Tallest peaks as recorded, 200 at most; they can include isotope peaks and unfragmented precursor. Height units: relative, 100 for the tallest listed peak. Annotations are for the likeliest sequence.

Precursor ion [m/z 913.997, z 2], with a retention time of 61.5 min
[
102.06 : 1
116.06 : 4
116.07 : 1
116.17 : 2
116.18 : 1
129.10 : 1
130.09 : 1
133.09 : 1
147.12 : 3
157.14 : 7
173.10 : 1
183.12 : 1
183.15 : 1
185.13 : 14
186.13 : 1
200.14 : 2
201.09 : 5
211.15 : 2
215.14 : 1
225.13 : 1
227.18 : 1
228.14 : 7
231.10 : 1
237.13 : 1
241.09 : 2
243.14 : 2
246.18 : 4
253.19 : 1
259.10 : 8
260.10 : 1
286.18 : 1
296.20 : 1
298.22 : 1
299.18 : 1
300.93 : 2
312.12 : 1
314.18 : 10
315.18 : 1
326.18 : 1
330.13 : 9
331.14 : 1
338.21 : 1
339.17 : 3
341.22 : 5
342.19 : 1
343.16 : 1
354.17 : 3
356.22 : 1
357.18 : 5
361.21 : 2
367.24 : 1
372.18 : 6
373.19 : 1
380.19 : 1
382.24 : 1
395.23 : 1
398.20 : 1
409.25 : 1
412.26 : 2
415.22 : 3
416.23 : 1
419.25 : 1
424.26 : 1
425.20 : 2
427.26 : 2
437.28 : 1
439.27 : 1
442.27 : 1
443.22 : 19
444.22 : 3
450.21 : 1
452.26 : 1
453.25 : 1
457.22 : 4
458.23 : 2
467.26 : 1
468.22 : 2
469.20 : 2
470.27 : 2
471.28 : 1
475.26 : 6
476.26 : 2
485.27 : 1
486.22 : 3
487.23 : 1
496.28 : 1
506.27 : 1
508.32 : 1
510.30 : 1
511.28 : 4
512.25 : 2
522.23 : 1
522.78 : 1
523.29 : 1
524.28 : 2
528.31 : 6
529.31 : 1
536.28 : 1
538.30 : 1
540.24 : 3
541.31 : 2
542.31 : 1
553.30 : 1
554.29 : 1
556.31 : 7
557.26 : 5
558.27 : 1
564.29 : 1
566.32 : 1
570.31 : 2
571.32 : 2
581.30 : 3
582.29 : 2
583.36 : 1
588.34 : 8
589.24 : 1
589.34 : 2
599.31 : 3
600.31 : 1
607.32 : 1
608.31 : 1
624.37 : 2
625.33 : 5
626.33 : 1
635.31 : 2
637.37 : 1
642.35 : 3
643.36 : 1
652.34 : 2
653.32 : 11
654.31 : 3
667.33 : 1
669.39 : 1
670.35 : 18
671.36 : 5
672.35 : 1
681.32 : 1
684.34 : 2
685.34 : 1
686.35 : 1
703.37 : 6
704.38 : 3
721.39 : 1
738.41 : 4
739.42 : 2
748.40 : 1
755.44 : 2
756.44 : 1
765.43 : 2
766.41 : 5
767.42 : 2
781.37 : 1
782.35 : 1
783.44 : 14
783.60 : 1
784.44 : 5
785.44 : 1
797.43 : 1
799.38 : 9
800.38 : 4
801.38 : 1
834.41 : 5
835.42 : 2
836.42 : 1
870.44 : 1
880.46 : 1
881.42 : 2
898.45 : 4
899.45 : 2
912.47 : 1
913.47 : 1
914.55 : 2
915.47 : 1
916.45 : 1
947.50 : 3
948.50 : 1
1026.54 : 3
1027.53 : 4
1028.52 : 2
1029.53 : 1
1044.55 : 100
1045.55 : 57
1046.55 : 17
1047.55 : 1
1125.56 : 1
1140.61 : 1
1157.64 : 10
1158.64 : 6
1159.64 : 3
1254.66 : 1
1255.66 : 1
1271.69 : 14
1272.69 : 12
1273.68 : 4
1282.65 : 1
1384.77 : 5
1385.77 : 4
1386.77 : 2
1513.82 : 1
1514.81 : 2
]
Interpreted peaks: 147.12 y1 | 246.18 y2 | 361.21 y3 | 475.26 y4 | 588.34 y5 | 703.37 y6 | 834.41 y7 | 947.50 y8 | 1044.55 y9 | 522.78 y9++ | 1157.64 y10 | 1271.69 y11 | 1384.77 y12 | 1513.82 y13 | 185.13 b2 | 314.18 b3 | 443.22 b4 | 556.31 b5 | 670.35 b6 | 783.44 b7 | 129.10 y1-H2O | 130.09 y1-NH3 | 458.23 y4-NH3 | 571.32 y5-NH3 | 1026.54 y9-H2O | 1027.53 y9-NH3 | 1140.61 y10-NH3 | 1254.66 y11-NH3 | 748.40 y13-H2O++ | 652.34 b6-H2O | 653.32 b6-NH3 | 765.43 b7-H2O | 766.41 b7-NH3 | 157.14 a2 | 286.18 a3 | 415.22 a4 | 528.31 a5 | 642.35 a6 | 755.44 a7 | 173.10 internal AE-CO | 183.15 internal IP-CO | 200.14 internal LN-CO | 201.09 internal AE | 211.15 internal IP | 215.14 internal EL-CO | 225.13 internal EL-H2O | 228.14 internal LN | 231.10 internal EE-CO | 241.09 internal EE-H2O | 243.14 internal EL | 259.10 internal EE | 312.12 internal AEE-H2O | 330.13 internal AEE | 339.17 internal ELN-H2O | 341.22 internal LNI | 343.16 internal DLN | 354.17 internal EEL-H2O | 357.18 internal ELN | 372.18 internal EEL | 457.22 internal PLMD | 470.27 internal ELNI | 486.22 internal EELN | 570.31 internal PLMDL | 684.34 internal PLMDLN | 102.06 Imm-E | 186.13 b2 isotope | 260.10 internal EE isotope | 315.18 b3 isotope | 331.14 internal AEE isotope | 373.19 internal EEL isotope | 416.23 a4 isotope | 444.22 b4 isotope | 471.28 internal ELNI isotope | 476.26 y4 isotope | 487.23 internal EELN isotope | 529.31 a5 isotope | 643.36 a6 isotope | 671.36 b6 isotope | 685.34 internal PLMDLN isotope | 704.38 y6 isotope | 756.44 a7 isotope | 767.42 b7-NH3 isotope | 784.44 b7 isotope | 785.44 b7 2nd isotope | 835.42 y7 isotope | 836.42 y7 2nd isotope | 948.50 y8 isotope | 1045.55 y9 isotope | 1046.55 y9 2nd isotope | 1158.64 y10 isotope | 1159.64 y10 2nd isotope | 1255.66 y11-NH3 isotope | 1272.69 y11 isotope | 1273.68 y11 2nd isotope | 1385.77 y12 isotope | 1386.77 y12 2nd isotope
Shortlist:
1. LAEELNIPLMDLNDVK	very high, 99%
PTMs: none
Elemental formula: C80H135N19O27S
Calculated mass: 1825.9496 Da
Bond coverage: 14 of 15
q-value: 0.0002
Source protein: Ribose-5-phosphate isomerase A (rpiA, A0A1D2L1I5)
Protein positions: 58-73
Precursor neutral mass: 1825.979 Da

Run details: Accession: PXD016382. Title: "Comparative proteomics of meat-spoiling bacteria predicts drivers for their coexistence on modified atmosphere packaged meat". Experimental condition: material: bacterial cells; medium: meat simulation medium; time: exponential growth phase. Enzymatic digestion was performed using trypsin. Acquisition details: instrument Q Exactive HF-X, fragmentation HCD.